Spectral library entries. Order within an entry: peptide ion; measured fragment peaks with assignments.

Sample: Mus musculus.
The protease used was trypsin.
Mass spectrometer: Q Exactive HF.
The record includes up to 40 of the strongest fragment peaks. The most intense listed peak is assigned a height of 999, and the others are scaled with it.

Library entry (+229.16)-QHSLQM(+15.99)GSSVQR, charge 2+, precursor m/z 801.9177
101.071,94 [imm(Q)] 110.072,375 [imm(H)] 156.123,81 173.150,273 175.119,533 [y1] 176.160,204
214.599,146 225.098,97 230.170,970 [whole tag] 247.197,215 268.141,97 286.152,163 [y2-17]
291.664,96 330.234,592 [a1] 358.229,999 [b1] 402.248,97 [y3] 412.235,179 467.293,315 [a2]
495.288,380 [b2] 560.292,82 564.312,91 [b3-18] 582.320,487 [b3] 633.332,260 [y6] 667.410,89 [a4]
695.405,270 [b4] 716.369,266 [y7-64] 727.391,215 727.890,365 761.905,89 769.915,513 [parent-64^2]
770.419,959 823.464,196 [b5] 957.514,233 [y9-64] 1044.539,322 [y10-64] 1045.545,337 [y10-64 isotope] 1181.599,400 [y11-64]
1365.693,81 1381.704,491 1382.703,496 1384.708,480
Estimated confidence: 0.99

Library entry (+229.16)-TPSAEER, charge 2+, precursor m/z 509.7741
102.056,232 [imm(E)] 112.088,143 [imm(R-17)] 115.087,114 116.071,220 154.061,85 158.093,289 [y1-17]
173.150,108 175.119,999 [y1] 176.160,130 185.092,107 [PS internal] 188.160,85 227.103,75
230.171,833 [whole tag] 238.119,129 [PSA-18 internal] 256.129,96 [PSA internal] 259.197,79 269.125,131 287.136,148 [y2-17]
287.192,173 303.223,412 [a1] 304.162,826 [y2] 331.218,588 [b1] 357.177,93 385.172,175 [PSAE internal]
487.309,80 [a3] 497.293,106 [b3-18] 514.214,93 [PSAEE internal] 515.304,265 [b3] 558.346,210 [a4] 586.341,340 [b4]
591.274,84 [y5] 671.301,140 [y6-17] 687.389,175 [a5] 688.328,542 [y6] 715.385,309 [b5] 789.377,80
843.386,83 860.411,187 861.410,397 863.420,276
Estimated confidence: 0.98